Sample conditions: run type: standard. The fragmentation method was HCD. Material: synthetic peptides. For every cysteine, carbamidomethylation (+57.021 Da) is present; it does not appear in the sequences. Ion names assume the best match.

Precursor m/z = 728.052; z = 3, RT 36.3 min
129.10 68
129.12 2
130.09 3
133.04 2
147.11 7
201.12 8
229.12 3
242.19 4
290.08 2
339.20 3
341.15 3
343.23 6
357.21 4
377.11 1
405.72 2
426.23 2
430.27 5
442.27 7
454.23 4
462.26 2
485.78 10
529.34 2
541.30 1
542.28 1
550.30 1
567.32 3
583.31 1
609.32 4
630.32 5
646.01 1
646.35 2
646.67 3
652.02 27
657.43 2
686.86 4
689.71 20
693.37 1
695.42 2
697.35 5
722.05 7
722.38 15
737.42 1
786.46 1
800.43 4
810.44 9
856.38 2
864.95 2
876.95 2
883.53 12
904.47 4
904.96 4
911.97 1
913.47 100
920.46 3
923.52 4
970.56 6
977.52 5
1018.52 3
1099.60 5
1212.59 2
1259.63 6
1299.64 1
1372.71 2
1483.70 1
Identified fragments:
147.11  y1+
343.23  y3+
430.27  y4+
529.34  y5+
657.43  y6+
883.53  y8+
442.27  y8++
970.56  y9+
485.78  y9++
1099.60  y10+
1259.63  y11+
630.32  y11++
1372.71  y12+
686.86  y12++
800.43  y14++
864.95  y15++
913.47  y16++
609.32  y16+++
977.52  y17++
652.02  y17+++
689.71  y18+++
229.12  b2+
357.21  b3+
583.31  b5+
697.35  b6+
810.44  b7+
405.72  b7++
923.52  b8+
462.26  b8++
542.28  b9++
1212.59  b10+
1299.64  b11+
876.95  b15++
920.46  b16++
1018.52  b18++
129.10  y1-H2O+
130.09  y1-NH3+
541.30  y10-H2O++
904.47  y16-H2O++
904.96  y16-NH3++
339.20  b3-H2O+
201.12  a2+
722.05  precursor-H2O+++
722.38  precursor-NH3+++
242.19  internal LK
290.08  internal CE
341.15  internal PEN
377.11  internal CES
567.32  internal PENIL
133.04  imm(C(cam))
What it could be: {"DLKPENILCESPEKVSPVK": "99%"}
Elemental formula: C95H160N24O32S
Monoisotopic mass: 2181.1351 Da
Matched intensity: 94%